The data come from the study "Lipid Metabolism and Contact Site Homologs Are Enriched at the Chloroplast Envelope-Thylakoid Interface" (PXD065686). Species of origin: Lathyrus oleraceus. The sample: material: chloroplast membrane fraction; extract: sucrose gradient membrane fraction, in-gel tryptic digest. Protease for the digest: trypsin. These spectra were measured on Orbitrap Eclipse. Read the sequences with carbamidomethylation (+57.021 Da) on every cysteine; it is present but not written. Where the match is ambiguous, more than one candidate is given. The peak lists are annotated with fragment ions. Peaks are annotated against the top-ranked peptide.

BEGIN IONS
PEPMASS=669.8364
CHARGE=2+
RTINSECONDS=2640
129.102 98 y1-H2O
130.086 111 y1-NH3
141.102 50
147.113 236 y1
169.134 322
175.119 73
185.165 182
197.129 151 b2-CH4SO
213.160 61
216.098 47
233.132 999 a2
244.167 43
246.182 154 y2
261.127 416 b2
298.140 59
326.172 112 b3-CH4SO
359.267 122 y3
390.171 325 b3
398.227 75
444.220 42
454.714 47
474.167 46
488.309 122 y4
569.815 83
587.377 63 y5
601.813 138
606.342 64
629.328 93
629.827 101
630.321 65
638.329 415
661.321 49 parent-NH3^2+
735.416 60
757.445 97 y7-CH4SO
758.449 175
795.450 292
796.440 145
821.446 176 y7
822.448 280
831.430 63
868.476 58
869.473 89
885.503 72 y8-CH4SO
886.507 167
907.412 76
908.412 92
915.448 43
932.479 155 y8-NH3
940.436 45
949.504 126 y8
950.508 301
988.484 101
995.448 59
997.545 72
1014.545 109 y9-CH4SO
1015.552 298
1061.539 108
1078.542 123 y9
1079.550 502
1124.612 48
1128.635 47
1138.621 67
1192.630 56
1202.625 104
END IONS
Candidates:
* M[Oxidation]LEQSM[Oxidation]VELVK (confidence 99%)
Elemental formula: C56H99N13O20S2
Calculated mass: 1337.6571 Da
Matched intensity: 42%
Bond coverage: 8 of 10
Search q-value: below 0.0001
Neutral mass: 1337.658 Da